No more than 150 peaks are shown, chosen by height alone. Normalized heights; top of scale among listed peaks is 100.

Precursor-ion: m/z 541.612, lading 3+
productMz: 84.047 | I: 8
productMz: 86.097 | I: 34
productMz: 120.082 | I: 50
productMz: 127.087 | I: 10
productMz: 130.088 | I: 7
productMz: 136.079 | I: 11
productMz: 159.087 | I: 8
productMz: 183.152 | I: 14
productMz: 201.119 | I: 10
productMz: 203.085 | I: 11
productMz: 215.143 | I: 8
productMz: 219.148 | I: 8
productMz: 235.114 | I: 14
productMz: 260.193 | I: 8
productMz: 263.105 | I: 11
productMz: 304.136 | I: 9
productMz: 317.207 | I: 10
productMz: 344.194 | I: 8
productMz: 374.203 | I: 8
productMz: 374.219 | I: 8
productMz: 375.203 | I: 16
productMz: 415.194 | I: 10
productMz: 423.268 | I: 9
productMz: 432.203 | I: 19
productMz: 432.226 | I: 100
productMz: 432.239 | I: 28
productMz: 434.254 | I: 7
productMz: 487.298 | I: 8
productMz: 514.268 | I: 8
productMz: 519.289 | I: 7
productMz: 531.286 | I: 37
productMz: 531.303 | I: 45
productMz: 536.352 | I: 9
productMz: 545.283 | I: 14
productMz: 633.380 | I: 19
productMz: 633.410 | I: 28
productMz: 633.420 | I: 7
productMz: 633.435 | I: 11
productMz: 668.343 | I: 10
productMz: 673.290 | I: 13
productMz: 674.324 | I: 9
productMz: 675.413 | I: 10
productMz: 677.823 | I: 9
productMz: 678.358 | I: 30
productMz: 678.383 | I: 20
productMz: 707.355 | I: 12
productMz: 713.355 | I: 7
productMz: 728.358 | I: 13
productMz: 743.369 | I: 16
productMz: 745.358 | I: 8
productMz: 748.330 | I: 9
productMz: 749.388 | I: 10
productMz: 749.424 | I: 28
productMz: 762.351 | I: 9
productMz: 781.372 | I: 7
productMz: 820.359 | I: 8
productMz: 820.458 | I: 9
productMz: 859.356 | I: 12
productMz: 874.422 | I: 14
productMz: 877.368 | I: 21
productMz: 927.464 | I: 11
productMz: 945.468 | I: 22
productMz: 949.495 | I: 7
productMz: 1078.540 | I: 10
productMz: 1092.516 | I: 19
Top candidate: AMTLQEAEAFVGAER
Certainty: 90%
Alternatives: none
Theoretical neutral mass: 1621.7770 Da; Matched intensity: 40%; From protein: Plexin-B2 (PLXNB2, O15031); Organism: Homo sapiens; Precursor neutral mass: 1621.814 Da
Annotated peaks: immonium L/I (86.097), immonium F (120.082), b2 (203.085), b3 (304.136), y3 (375.203), y4-NH3 (415.194), y4 (432.226), y5-NH3 (514.268), y5 (531.286), b5 (545.283), b6 (674.324), y6 (678.358), b7 (745.358), y7 (749.388), b8 (874.422), y9 (949.495), y10 (1078.540), b10 (1092.516)

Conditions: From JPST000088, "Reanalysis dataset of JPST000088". Species of origin: Homo sapiens. Enzyme used for proteolysis: trypsin. MS/MS acquired on TripleTOF 5600.